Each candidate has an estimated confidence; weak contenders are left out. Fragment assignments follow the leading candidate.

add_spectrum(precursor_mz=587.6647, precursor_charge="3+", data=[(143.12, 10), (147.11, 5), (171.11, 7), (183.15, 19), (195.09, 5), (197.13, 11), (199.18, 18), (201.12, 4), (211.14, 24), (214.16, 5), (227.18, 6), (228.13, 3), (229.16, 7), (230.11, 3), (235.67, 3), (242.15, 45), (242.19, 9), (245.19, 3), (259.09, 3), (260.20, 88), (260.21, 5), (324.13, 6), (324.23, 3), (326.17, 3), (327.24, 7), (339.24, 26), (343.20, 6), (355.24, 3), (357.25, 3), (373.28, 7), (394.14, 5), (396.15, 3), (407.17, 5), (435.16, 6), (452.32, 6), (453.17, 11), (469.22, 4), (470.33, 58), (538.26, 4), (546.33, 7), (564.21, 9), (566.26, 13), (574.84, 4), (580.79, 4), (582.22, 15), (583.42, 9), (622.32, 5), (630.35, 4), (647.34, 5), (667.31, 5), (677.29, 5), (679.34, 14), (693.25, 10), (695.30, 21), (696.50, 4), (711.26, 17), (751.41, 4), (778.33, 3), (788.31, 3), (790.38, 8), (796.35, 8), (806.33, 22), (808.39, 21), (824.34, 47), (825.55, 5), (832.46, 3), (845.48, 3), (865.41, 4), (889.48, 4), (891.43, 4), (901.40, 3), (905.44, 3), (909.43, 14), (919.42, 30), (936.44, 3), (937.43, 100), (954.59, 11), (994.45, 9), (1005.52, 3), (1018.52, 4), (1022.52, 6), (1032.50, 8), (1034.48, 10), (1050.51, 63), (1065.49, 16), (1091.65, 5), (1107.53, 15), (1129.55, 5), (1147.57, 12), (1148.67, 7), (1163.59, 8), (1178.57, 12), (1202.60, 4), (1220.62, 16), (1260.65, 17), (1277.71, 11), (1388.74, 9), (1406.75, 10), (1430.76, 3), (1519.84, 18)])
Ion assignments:
- y2 +KL, 260.20
- y3 +I, 373.28
- y4 +P, 470.33
- y4++, 235.67
- y5 +L, 583.42
- y6 +L, 696.50
- y7 +E, 825.55
- y8 +E, 954.59
- y9 +H, 1091.65
- y9++, 546.33
- y10 +G, 1148.67
- y10++, 574.84
- y11 +E, 1277.71
- y12 +E, 1406.75
- y13 +L, 1519.84
- y15++ +GL, 845.48
- b3 +AGL, 242.15
- b4 +L, 355.24
- b9, 936.44
- b10 +E, 1065.49
- b11 +L, 1178.57
- y2-H2O, 242.19
- y4-H2O, 452.32
- y11-H2O++, 630.35
- y12-H2O, 1388.74
- y13-H2O++, 751.41
- b11-H2O++, 580.79
- a3, 214.16
- a4, 327.24
- internal-EGH, 324.13
- internal-LLP, 324.23
- internal-PIK, 339.24
- internal-HEE, 396.15
- internal-EEGH, 453.17
Match: AGLLEEGHEELLPIKL, 0.99
Modifications: none
Elemental formula: C80H133N19O25
Calculated mass: 1759.9720 Da
Precursor mass error: +0.2 ppm
From protein: Nucleolar complex protein 3 homolog (C37H5.5, P91136)
Protein positions: 129-144

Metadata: The specimen is from Caenorhabditis elegans. Conditions of this sample: strain: syp-4::ha(ie29); gfp::cosa-1(meIs8); genotype: HA-tagged SYP-4, GFP-tagged COSA-1; material: meiotic nuclei from germline; time: young adult (48 hours after L1); medium: peptone-enriched nematode growth medium with E. coli OP50; treatment: bait: anti-HA antibody (SYP-4::HA); extract: anti-HA immunoprecipitation, in-gel digestion. The sample was digested using chymotrypsin.